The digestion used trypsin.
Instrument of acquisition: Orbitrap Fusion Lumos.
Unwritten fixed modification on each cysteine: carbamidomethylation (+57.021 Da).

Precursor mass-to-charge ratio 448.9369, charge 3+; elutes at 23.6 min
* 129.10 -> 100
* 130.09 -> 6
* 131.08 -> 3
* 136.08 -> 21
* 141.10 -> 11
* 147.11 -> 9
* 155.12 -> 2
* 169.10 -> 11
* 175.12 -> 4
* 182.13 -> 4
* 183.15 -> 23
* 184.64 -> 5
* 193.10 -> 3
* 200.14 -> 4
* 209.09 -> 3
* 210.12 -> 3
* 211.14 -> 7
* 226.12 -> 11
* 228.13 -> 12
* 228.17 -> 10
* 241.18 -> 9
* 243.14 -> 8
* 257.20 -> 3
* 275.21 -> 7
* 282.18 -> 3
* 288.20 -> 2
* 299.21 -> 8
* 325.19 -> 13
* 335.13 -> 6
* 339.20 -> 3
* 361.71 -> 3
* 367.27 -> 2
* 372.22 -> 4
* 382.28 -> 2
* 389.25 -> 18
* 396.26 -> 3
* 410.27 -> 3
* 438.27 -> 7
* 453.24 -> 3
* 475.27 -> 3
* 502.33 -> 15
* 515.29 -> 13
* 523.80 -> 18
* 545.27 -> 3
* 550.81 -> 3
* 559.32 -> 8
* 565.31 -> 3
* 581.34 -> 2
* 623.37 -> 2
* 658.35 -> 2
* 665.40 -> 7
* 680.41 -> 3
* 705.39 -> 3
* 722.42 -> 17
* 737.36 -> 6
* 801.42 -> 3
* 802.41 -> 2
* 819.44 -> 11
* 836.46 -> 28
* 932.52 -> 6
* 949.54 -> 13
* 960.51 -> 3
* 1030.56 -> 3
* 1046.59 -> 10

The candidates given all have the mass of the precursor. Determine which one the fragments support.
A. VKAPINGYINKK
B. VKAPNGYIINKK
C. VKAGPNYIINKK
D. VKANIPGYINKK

Selected: A, VKAPINGYINKK. Counting the matched b and y ions gives 18 for A, 13 for B, 10 for C and 14 for D.

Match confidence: 0.99
Fragment ions: 129.10 [y1-H2O]; 130.09 [y1-NH3]; 136.08 [immonium Y]; 141.10 [b3-H2O 2+]; 147.11 [y1]; 169.10 [internal AP]; 200.14 [internal KA]; 211.14 [b2-NH3]; 228.13 [internal IN]; 228.17 [b2]; 243.14 [internal NK]; 257.20 [y2-H2O]; 275.21 [y2]; 282.18 [b3-NH3]; 299.21 [b3]; 325.19 [internal PIN]; 335.13 [internal NGY]; 361.71 [y6 2+]; 372.22 [y3-NH3]; 389.25 [y3]; 396.26 [b4]; 410.27 [internal KAPI]; 475.27 [y8 2+]; 502.33 [y4]; 515.29 [y9-NH3 2+]; 523.80 [y9 2+]; 545.27 [internal PINGY]; 550.81 [y10-NH3 2+]; 559.32 [y10 2+]; 623.37 [y11 2+]; 658.35 [internal PINGYI]; 665.40 [y5]; 680.41 [b7]; 705.39 [y6-NH3]; 722.42 [y6]; 819.44 [y7-NH3]; 836.46 [y7]; 932.52 [y8-NH3]; 949.54 [y8]; 1046.59 [y9]